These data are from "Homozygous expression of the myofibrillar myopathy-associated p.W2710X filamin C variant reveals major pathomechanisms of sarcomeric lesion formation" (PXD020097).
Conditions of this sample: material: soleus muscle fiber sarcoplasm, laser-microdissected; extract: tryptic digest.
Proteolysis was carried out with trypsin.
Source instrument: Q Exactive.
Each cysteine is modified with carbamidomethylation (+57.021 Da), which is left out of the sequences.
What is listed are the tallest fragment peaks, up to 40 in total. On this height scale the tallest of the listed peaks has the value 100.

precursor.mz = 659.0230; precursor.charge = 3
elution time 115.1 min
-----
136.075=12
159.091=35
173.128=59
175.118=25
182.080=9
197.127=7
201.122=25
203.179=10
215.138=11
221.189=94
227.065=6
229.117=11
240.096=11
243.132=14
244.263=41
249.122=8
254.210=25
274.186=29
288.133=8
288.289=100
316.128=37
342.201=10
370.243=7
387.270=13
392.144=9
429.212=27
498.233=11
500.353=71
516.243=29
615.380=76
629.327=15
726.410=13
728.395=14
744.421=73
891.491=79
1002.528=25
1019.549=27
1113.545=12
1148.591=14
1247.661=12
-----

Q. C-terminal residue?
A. Residue: arginine (R).

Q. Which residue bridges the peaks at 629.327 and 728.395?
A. The spacing comes out at 99.068. That corresponds to valine (V), residue mass 99.068.

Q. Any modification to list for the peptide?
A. No, none.

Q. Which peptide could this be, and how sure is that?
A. SLWELVVEQFEDLLVR
Est. probability: 0.99

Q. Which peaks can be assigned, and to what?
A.
159.091	imm. W
173.128	a2
175.118	y1
201.122	b2
215.138	int EL-CO
229.117	int VE
243.132	int EL
274.186	y2
288.133	int WE-CO
316.128	int WE
342.201	int ELV
370.243	y3-NH3
387.270	y3
392.144	int FED
429.212	int LWE
498.233	b4-H2O
500.353	y4
516.243	b4
615.380	y5
629.327	b5
726.410	y6-H2O
728.395	b6
744.421	y6
891.491	y7
1002.528	y8-NH3
1019.549	y8
1148.591	y9
1247.661	y10

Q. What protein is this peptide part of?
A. Sarcoplasmic/endoplasmic reticulum calcium ATPase 1 (Atp2a1, Q8R429), residues 48 to 63; it is shared, with other genes numbering 1.

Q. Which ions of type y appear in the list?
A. y1, y2, y3, y4, y5, y6, y7, y8, y9 and y10.

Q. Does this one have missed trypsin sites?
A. Missed sites: 0.